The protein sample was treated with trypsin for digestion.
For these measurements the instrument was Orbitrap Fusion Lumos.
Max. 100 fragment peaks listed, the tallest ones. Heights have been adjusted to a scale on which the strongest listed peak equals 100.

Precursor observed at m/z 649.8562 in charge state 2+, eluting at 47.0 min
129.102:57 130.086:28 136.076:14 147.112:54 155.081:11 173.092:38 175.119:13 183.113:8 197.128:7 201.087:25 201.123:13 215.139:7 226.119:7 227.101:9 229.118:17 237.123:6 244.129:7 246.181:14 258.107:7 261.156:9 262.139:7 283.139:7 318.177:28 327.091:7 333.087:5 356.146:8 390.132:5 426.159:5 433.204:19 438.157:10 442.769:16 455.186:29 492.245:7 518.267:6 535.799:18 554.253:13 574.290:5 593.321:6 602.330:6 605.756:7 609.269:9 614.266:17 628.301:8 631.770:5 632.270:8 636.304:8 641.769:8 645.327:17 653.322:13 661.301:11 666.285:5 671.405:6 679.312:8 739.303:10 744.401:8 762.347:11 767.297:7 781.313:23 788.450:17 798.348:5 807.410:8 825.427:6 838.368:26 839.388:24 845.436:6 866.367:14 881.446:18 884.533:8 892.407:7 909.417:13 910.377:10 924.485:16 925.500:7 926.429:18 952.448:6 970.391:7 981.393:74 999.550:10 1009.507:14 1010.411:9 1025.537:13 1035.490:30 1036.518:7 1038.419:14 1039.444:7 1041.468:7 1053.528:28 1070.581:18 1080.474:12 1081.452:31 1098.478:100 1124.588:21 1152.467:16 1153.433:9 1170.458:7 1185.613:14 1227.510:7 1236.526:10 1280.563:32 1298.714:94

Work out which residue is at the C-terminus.
Lysine, K.

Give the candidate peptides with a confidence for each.
LDADGRPNLTVK (0.99)

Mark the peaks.
129.102 [y1-H2O], 130.086 [y1-NH3], 147.112 [y1], 201.123 [a2], 229.118 [b2], 246.181 [y2], 442.769 [y8^2+], 518.267 [b10-H2O^2+], 535.799 [y10^2+], 593.321 [y11^2+], 628.301 [b6], 671.405 [y6], 839.388 [b8], 884.533 [y8], 999.550 [y9], 1025.537 [a10], 1036.518 [b10-NH3], 1053.528 [b10], 1070.581 [y10], 1185.613 [y11]

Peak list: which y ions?
y1, y2, y6, y8, y9, y10 and y11.